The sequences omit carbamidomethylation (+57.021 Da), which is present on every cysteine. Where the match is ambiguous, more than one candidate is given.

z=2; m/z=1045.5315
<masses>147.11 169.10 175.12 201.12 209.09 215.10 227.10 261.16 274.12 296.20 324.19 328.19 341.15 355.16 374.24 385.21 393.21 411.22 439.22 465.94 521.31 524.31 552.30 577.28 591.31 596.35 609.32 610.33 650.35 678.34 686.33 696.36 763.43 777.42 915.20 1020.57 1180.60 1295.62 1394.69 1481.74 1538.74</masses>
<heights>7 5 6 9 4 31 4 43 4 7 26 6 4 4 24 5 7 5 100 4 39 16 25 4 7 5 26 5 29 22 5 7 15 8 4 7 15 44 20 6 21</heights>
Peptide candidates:
* [-17.0265]-QLVDLGSVDCGSLLEFLNK: very high, 99%
Mods: cyclisation to pyroglutamate on the N-terminus | Molecular formula: C92H148N22O31S | Calculated mass: 2089.0402 Da | Intensity explained: 90% | Bond coverage: 14 of 18 | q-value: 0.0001 | Protein: Myb-like domain-containing protein (TRIADDRAFT_51630, B3RK55) | Neutral mass: 2089.048 Da | Residues the ladder does not order: Q1-V3, G11-L13
Assignments: 147.11 y1, 201.12 int SL, 215.10 int VD, 261.16 y2, 296.20 a3, 324.19 b3, 328.19 int LVD, 374.24 y3, 385.21 int VDLG, 411.22 a4, 439.22 b4, 521.31 y4, 524.31 a5, 552.30 b5, 591.31 b6-H2O, 609.32 b6, 650.35 y5, 678.34 b7-H2O, 696.36 b7, 763.43 y6, 777.42 b8-H2O, 1020.57 y9, 1180.60 y10, 1295.62 y11, 1394.69 y12, 1481.74 y13, 1538.74 y14

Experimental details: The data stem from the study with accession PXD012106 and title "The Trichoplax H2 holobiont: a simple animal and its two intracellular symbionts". Origin (species): Trichoplax sp. H2. Sample conditions: material: whole animals. Cleavage enzyme: trypsin. Mass spectrometer: Q Exactive. Fragmentation method: HCD.